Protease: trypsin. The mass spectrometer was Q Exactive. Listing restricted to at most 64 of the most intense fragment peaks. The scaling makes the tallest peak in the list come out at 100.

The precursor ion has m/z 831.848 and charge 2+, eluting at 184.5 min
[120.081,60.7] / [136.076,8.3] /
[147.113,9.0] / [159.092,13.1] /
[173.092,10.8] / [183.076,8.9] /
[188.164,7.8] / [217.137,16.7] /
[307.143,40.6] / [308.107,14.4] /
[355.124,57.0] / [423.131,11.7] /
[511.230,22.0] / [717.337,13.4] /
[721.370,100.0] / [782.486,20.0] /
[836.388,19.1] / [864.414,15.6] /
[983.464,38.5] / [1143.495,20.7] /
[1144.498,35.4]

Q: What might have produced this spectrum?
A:
1) EAGDFC(cam)FDPLGFC(cam)K (99%)

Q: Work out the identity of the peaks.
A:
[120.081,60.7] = Imm-F / [136.076,8.3] = none /
[147.113,9.0] = y1 / [159.092,13.1] = none /
[173.092,10.8] = a2 / [183.076,8.9] = b2-H2O /
[188.164,7.8] = none / [217.137,16.7] = none /
[307.143,40.6] = y2 / [308.107,14.4] = int FC(cam) /
[355.124,57.0] = b4-H2O / [423.131,11.7] = int DFC(cam) /
[511.230,22.0] = y4 / [717.337,13.4] = none /
[721.370,100.0] = y6 / [782.486,20.0] = none /
[836.388,19.1] = y7 / [864.414,15.6] = none /
[983.464,38.5] = y8 / [1143.495,20.7] = y9 /
[1144.498,35.4] = none